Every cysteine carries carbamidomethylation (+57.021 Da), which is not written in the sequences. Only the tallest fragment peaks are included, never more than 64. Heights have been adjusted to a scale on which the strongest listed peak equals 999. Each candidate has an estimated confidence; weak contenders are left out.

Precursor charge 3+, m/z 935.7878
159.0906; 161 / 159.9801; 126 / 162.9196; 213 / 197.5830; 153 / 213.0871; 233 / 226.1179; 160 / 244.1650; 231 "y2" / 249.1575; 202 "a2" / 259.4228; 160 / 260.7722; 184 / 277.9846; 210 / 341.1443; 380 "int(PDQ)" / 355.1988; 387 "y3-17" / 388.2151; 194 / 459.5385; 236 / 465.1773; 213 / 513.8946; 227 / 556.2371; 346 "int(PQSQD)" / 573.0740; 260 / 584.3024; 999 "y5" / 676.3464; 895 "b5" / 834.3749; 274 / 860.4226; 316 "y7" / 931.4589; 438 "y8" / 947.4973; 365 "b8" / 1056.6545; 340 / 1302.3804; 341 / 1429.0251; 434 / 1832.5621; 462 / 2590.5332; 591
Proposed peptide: LYYHVLGTPQSQDVLCAEFPDQPK, probability 90%
Chemical formula: C127H189N31O39S
Precursor error: -2.3 ppm
Explained intensity: 47%
Bonds covered: 6 of 23
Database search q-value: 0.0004
Order not fixed by the main ion series: L1-V5, L6-T8, P9-C16, E18-F19, P20-Q22, P23-K24

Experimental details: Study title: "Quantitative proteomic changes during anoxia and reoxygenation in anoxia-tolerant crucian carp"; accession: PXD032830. Experimental condition: organism: Carassius carassius. Cleavage enzyme: trypsin. MS used: Q Exactive.